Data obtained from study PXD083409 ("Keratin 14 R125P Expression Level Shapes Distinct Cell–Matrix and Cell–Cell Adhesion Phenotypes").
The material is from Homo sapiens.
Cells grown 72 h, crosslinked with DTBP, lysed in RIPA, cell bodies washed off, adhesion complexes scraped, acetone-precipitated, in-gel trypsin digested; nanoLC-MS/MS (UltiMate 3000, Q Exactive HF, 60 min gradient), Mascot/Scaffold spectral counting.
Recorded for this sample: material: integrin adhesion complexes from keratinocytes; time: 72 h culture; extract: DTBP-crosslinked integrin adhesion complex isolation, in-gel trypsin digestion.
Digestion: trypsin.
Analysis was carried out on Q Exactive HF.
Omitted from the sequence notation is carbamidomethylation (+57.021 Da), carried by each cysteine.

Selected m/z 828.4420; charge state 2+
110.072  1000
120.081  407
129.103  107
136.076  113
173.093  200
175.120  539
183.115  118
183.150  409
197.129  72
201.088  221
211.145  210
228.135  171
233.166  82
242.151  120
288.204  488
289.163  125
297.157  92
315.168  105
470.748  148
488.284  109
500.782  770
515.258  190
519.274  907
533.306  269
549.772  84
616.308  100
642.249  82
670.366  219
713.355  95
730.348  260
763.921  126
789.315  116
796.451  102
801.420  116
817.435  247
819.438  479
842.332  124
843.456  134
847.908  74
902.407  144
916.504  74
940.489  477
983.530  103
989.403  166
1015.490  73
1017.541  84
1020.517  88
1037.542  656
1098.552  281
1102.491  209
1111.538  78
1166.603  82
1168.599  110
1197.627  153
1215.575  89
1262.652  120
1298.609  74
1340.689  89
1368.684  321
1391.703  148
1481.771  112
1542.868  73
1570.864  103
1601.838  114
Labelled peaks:
500.782 → y9++
175.120 → y1
288.204 → y2
819.438 → p-H2O++
1368.684 → b13
1098.552 → y10-NH3
201.088 → b2
173.093 → a2
1197.627 → y11-NH3
763.921 → y14++
1481.771 → b14
1168.599 → b11
488.284 → y4
983.530 → y9-NH3
713.355 → b7
1340.689 → a13
Candidate: EALQVDGGRLEAELR
Confidence in the match: near certain
PTMs: none
Formula: C69H118N22O25
Precursor error: +3.4 ppm
Intensity explained: 31%
Bond coverage: 7 of 14
Protein's organism: Homo sapiens
Observed mass: 1654.869 Da
Cleavage: one end was not made by the enzyme
Order not shown by the fragments: L3-D6, G8-E11, A12-E13